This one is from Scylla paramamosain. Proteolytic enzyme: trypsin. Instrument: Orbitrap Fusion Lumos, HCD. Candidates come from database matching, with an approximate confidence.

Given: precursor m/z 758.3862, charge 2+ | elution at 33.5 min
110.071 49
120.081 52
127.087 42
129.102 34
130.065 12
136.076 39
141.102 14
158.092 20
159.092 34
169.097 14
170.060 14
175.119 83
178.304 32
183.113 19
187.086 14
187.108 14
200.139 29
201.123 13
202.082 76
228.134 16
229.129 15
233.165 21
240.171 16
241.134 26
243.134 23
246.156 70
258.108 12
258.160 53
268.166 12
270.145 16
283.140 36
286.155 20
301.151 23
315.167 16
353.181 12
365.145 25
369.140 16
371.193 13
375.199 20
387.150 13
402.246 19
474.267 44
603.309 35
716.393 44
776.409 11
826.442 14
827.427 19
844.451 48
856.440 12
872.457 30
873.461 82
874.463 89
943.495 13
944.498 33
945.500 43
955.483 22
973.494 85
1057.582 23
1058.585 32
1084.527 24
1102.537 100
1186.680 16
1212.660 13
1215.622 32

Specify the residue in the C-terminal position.
R, that is, arginine.

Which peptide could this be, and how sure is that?
VSNLEEQLEVEAR (99%)

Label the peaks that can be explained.
  158.092 y1-NH3
  169.097 b2-H2O
  175.119 y1
  187.108 b2
  229.129 y2-NH3
  246.156 y2
  283.140 b3-H2O
  301.151 b3
  315.167 int(SNL)
  353.181 int(EQL-H2O)
  369.140 int(EEQ-H2O)
  371.193 int(EQL)
  375.199 y3
  387.150 int(EEQ)
  474.267 y4
  603.309 y5
  716.393 y6
  826.442 y7-H2O
  827.427 y7-NH3
  844.451 y7
  955.483 y8-H2O
  973.494 y8
  1084.527 y9-H2O
  1102.537 y9
  1215.622 y10